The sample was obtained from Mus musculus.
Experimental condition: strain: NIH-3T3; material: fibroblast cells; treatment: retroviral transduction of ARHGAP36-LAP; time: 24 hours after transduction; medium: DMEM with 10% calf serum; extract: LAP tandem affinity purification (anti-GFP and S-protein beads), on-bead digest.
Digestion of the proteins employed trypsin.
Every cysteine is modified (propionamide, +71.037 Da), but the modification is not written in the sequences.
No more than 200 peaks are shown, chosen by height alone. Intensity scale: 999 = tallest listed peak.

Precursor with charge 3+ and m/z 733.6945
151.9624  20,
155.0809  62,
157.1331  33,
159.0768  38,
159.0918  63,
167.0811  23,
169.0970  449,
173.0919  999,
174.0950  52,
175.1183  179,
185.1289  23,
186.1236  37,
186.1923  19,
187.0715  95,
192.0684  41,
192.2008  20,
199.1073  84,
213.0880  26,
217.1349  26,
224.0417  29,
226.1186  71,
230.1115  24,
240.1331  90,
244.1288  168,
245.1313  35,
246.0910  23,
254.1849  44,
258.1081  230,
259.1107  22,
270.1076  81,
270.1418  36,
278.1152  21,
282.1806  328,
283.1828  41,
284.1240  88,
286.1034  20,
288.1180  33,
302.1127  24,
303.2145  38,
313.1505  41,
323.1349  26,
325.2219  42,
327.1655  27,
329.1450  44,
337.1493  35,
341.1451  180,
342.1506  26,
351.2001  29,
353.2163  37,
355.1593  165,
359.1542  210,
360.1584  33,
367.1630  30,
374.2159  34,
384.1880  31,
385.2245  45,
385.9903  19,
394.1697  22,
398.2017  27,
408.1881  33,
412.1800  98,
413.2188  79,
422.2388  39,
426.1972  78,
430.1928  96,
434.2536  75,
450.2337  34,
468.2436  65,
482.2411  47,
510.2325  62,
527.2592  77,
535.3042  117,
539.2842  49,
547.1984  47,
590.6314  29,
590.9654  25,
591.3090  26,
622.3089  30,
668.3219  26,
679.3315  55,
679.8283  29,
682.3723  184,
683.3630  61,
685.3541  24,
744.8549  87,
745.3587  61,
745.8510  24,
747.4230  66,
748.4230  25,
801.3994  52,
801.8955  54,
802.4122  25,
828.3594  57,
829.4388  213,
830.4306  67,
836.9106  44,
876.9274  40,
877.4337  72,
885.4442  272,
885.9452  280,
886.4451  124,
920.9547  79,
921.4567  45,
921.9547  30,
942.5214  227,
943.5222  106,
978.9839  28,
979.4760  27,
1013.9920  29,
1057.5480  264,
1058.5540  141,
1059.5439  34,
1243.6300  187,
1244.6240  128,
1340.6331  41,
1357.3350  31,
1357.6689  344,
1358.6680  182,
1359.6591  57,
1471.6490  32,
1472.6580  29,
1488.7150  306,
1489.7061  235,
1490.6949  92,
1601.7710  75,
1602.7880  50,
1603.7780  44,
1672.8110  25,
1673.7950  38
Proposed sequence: TAADAPAIMNWDLFFTMKR
Conf.: near certain, 99%
PTMs: none
Explained intensity: 79%
Species: Mus musculus
Observed mass: 2198.062 Da
Residues whose order the peaks leave open: T1-A2
Annotation: 155.08 [b2-H2O], 157.13 [int AI-CO], 159.08 [int AD-CO], 159.09 [W immonium], 169.10 [int AP], 173.09 [b2], 174.10 [b2 13C], 175.12 [y1], 185.13 [int AI], 187.07 [int AD], 217.13 [int IM-CO], 226.12 [b3-H2O], 240.13 [int APA], 244.13 [b3], 245.13 [int IM], 246.09 [int MN], 258.11 [int AAD], 259.11 [int AAD 13C], 282.18 [int PAI], 283.18 [int PAI 13C], 284.12 [int DAP], 302.11 [int WD], 303.21 [y2], 329.15 [int AADA], 341.15 [b4-H2O], 342.15 [b4-H2O 13C], 353.22 [int APAI], 355.16 [int ADAP], 359.15 [b4], 360.16 [b4 13C], 412.18 [b5-H2O], 413.22 [int PAIM], 430.19 [b5], 434.25 [y3], 535.30 [y4], 547.20 [int MNWD], 622.31 [y9++], 679.33 [y10++], 679.83 [y10++ 13C], 682.37 [y5], 744.85 [y11++], 745.36 [y11++ 13C], 801.40 [y12++], 801.90 [y12++ 13C], 829.44 [y6], 836.91 [y13++], 876.93 [y14-NH3++], 877.43 [y14-NH3++ 13C], 885.44 [y14++], 885.95 [y14++ 13C], 886.45 [y14++ 13C2], 920.95 [y15++], 921.46 [y15++ 13C], 921.95 [y15++ 13C2], 942.52 [y7], 943.52 [y7 13C], 1013.99 [y17++], 1057.55 [y8], 1058.55 [y8 13C], 1243.63 [y9], 1244.62 [y9 13C], 1340.63 [y10-NH3], 1357.67 [y10], 1358.67 [y10 13C], 1488.72 [y11], 1489.71 [y11 13C], 1601.77 [y12], 1602.79 [y12 13C], 1603.78 [y12 13C2], 1672.81 [y13]